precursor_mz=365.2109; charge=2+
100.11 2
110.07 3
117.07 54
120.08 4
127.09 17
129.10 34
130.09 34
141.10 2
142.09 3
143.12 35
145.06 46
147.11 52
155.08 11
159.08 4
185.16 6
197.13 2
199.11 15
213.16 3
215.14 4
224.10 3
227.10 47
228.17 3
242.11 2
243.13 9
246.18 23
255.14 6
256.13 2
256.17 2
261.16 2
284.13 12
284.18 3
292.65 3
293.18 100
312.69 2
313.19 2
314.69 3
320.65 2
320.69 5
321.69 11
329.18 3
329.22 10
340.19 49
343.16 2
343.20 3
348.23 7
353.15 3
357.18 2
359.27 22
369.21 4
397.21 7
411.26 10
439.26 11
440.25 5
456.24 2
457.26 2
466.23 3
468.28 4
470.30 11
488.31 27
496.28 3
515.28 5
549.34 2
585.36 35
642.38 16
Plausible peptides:
#1 SGPELVK (confidence 99%)
Molecular formula: C32H56N8O11
Calculated mass: 728.4069 Da
Explained intensity: 83%
Bond coverage: 6 of 6
Neutral mass: 728.407 Da
Explained peaks: a2+ at 117.07 | internal GP-CO at 127.09 | y1-H2O+ at 129.10 | y1-NH3+ at 130.09 | b2+ at 145.06 | y1+ at 147.11 | internal GP at 155.08 | internal LV-CO at 185.16 | internal PE-CO at 199.11 | internal LV at 213.16 | internal EL-CO at 215.14 | b3-H2O+ at 224.10 | internal PE at 227.10 | y2-H2O+ at 228.17 | b3+ at 242.11 | internal EL at 243.13 | y2+ at 246.18 | internal GPE at 284.13 | y5-H2O++ at 284.18 | y5++ at 293.18 | y6-H2O++ at 312.69 | y6-NH3++ at 313.19 | y6++ at 321.69 | internal PEL at 340.19 | b4-H2O+ at 353.15 | y3+ at 359.27 | internal GPEL at 397.21 | internal PELV at 439.26 | b5-H2O+ at 466.23 | y4-H2O+ at 470.30 | y4+ at 488.31 | y5+ at 585.36 | y6+ at 642.38

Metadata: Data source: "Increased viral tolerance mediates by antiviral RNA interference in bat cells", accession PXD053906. In terms of species, the sample is from Pteropus alecto. Sample details: strain: PaKi (bat kidney cell line); material: cell lysate immunoprecipitate; treatment: Sindbis virus (SINV-GFP) infection; dose: MOI 0.5; time: 24 h post infection; extract: J2 anti-dsRNA antibody pull-down. Cleaved with trypsin. The mass spectrometer used was Q Exactive HF, with HCD as the fragmentation method.